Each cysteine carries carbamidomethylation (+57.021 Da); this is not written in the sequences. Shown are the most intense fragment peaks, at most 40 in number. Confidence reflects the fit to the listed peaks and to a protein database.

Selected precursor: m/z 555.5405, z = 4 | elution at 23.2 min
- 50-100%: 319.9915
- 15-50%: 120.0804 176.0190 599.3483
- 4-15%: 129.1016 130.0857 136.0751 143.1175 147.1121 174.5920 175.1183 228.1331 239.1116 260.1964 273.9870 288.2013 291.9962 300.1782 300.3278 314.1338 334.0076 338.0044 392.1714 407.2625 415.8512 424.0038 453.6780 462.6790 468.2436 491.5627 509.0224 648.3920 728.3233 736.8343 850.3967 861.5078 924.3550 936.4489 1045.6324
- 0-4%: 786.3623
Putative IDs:
- HTHSGGTMDLHALNVQIFIK (prob. 99%)
Modified residues: none; Theoretical neutral mass: 2218.1317 Da; Share of listed intensity explained: 35%; Bond coverage: 11 of 19; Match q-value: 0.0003; Organism: Arabidopsis thaliana
Fragment annotation:
  120.0804 imm F
  129.1016 y1-H2O
  130.0857 y1-NH3
  147.1121 y1
  239.1116 b2
  260.1964 y2
  392.1714 b11 3+
  407.2625 y3
  415.8512 b12 3+
  453.6780 b9-H2O 2+
  462.6790 b9 2+
  491.5627 b14 3+
  648.3920 y11 2+
  728.3233 b14-NH3 2+
  736.8343 b14 2+
  786.3623 b15 2+
  850.3967 b16 2+
  861.5078 y7
  924.3550 b9
  1045.6324 y9

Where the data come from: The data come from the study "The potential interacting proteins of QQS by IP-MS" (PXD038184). Organism of origin: Arabidopsis thaliana. Conditions of this sample: material: anthers; time: flower stage 12-15; extract: immunoprecipitate. The enzyme used for digestion was trypsin. Which instrument and fragmentation? LTQ and HCD.